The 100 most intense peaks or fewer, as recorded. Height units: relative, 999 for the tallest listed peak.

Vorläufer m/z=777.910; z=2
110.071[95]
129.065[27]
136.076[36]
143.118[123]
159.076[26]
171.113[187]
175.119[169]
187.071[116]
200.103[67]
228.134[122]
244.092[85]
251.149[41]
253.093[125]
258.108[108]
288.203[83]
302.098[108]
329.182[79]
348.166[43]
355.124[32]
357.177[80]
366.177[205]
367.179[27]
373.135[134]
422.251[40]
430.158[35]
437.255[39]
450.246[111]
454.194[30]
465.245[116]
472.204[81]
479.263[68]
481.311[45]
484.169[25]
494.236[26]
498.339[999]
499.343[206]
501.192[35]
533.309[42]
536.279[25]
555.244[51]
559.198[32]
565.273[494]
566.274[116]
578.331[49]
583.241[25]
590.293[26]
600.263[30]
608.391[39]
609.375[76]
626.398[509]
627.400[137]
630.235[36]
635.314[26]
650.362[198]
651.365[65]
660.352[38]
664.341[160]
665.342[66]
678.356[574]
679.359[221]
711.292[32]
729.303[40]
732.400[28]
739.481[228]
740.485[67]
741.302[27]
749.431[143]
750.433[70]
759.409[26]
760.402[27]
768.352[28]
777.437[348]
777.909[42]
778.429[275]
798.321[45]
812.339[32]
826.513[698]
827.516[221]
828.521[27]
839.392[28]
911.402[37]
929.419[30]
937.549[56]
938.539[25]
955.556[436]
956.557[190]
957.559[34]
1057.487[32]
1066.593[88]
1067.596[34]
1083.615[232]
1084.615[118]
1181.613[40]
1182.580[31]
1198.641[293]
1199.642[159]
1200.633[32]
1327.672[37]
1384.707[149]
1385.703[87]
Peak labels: 129.065 [internal AG]; 143.118 [a2]; 159.076 [internal GE-CO]; 171.113 [b2]; 175.119 [y1]; 187.071 [internal GE]; 228.134 [b3]; 244.092 [internal DQ]; 258.108 [internal QE]; 288.203 [y2]; 302.098 [internal GED]; 329.182 [a4]; 355.124 [internal EDQ-H2O]; 357.177 [b4]; 373.135 [internal EDQ]; 430.158 [internal GEDQ]; 454.194 [b5-H2O]; 472.204 [b5]; 481.311 [y4-NH3]; 498.339 [y4]; 499.343 [y4 M+1]; 533.309 [y9-H2O++]; 583.241 [b6-NH3]; 600.263 [b6]; 609.375 [y5-NH3]; 626.398 [y5]; 627.400 [y5 M+1]; 664.341 [y11++]; 711.292 [b7-H2O]; 729.303 [b7]; 739.481 [y6]; 740.485 [y6 M+1]; 777.909 [parent++]; 798.321 [b8-H2O]; 826.513 [y7]; 827.516 [y7 M+1]; 828.521 [y7 M+2]; 911.402 [b9-H2O]; 929.419 [b9]; 937.549 [y8-H2O]; 955.556 [y8]; 956.557 [y8 M+1]; 957.559 [y8 M+2]; 1057.487 [b10]; 1066.593 [y9-NH3]; 1067.596 [y9-NH3 M+1]; 1083.615 [y9]; 1084.615 [y9 M+1]; 1181.613 [y10-NH3]; 1198.641 [y10]; 1199.642 [y10 M+1]; 1327.672 [y11]; 1384.707 [y12]; 1385.703 [y12 M+1]
Sequence: VAGEDQESIQPLLR (confidence 99%)
Modified residues: none
Calculated monoisotopic mass: 1553.8049 Da
Explained intensity: 63%
Backbone bonds with an ion: 11 of 13
Protein: Proline dehydrogenase 1, mitochondrial (PRODH, O43272)
Protein positions: 118-131
Protein's organism: Homo sapiens
Observed mass: 1553.805 Da
Order not shown by the fragments: V1-A2, P11-L12

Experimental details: Source organism: Homo sapiens. Note that fragmentation was by HCD.